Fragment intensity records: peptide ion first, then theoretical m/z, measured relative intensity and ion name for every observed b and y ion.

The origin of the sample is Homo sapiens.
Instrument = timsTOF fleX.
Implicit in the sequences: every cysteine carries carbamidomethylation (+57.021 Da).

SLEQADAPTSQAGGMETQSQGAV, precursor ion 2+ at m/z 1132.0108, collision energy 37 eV
  458.22 : 67.5 b4
  461.24 : 91.1 y5
  529.26 : 70.8 b5
  589.29 : 62.6 y6
  644.29 : 75.6 b6
  690.34 : 45.5 y7
  715.33 : 100.0 b7
  812.38 : 31.7 b8
  819.38 : 52.1 y8
  913.43 : 27.6 b9
  1000.46 : 62.6 b10
  1064.47 : 35.8 y11
  1128.52 : 32.5 b11
  1135.50 : 30.1 y12
  1199.55 : 43.1 b12
  1256.58 : 35.0 b13
  1263.56 : 7.3 y13
  1313.60 : 24.4 b14
  1444.64 : 30.9 b15
  1548.70 : 55.3 y16
  1573.68 : 19.5 b16

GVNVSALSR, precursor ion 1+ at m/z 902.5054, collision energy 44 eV
  271.14 : 100.0 b3
  446.27 : 25.9 y4
  457.24 : 32.1 b5
  533.30 : 46.9 y5
  641.36 : 64.2 b7
  746.42 : 13.6 y7

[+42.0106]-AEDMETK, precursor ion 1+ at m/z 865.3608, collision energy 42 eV
  243.10 : 27.2 b2
  248.16 : 92.2 y2
  358.12 : 80.6 b3
  377.20 : 100.0 y3
  508.24 : 81.5 y4
  719.26 : 91.3 b6

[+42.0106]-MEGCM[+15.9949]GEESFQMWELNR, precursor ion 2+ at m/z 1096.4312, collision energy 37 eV
  289.16 : 39.5 y2
  402.25 : 47.4 y3
  520.15 : 84.9 b4
  531.29 : 60.5 y4
  667.19 : 28.3 b5
  717.37 : 100.0 y5
  724.21 : 34.2 b6
  848.41 : 29.6 y6
  853.25 : 54.6 b7
  976.47 : 32.2 y7
  982.30 : 80.3 b8
  1069.33 : 22.4 b9
  1123.54 : 20.4 y8
  1210.57 : 7.2 y9
  1216.40 : 13.2 b10
  1344.45 : 34.9 b11

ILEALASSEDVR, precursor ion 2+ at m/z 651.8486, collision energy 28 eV
  356.22 : 49.6 b3
  518.26 : 58.4 y4
  605.29 : 100.0 y5
  692.32 : 60.2 y6
  763.36 : 31.0 y7
  876.44 : 56.6 y8
  1029.51 : 38.9 b10
  1076.52 : 46.9 y10
  1189.61 : 35.4 y11